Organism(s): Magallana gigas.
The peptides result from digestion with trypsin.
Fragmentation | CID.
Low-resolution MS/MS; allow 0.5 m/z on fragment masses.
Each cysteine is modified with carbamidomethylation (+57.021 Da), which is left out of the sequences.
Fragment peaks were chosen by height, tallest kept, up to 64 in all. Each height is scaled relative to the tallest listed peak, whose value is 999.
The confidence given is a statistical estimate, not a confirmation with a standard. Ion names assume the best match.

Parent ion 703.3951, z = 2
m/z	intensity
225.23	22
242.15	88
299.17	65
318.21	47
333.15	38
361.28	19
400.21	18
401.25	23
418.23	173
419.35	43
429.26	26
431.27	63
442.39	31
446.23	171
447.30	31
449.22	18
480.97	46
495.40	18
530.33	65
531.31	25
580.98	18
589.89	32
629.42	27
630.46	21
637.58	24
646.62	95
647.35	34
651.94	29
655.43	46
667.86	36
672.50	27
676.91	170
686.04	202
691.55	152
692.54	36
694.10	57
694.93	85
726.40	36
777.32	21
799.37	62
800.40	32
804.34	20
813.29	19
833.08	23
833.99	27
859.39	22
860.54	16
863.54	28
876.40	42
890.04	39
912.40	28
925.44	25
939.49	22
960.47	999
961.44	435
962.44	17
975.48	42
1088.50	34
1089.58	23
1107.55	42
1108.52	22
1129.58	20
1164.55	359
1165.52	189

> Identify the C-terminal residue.
That is lysine (K).

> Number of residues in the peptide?
The peptide is 13 residues long.

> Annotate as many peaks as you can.
m/z 318.21: y3 +GNK
m/z 431.27: y4 +I
m/z 530.33: y5 +V
m/z 629.42: y6 +V
m/z 863.54: y8 +YA
m/z 960.47: y9 +P
m/z 1107.55: y10 +F
m/z 1164.55: y11 +G
m/z 646.62: y12++ +Q
m/z 242.15: b2 +LQ
m/z 299.17: b3 +G
m/z 446.23: b4 +F
m/z 777.32: b7 +PYA
m/z 876.40: b8 +V
m/z 975.48: b9 +V
m/z 1088.50: b10 +I
m/z 225.23: b2-NH3
m/z 429.26: b4-NH3
m/z 859.39: b8-NH3
m/z 418.23: a4
m/z 447.30: b4 isotope
m/z 531.31: y5 isotope
m/z 961.44: y9 isotope
m/z 1108.52: y10 isotope
m/z 1165.52: y11 isotope

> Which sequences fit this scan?
LQGFPYAVVIGNK
P(correct): 99%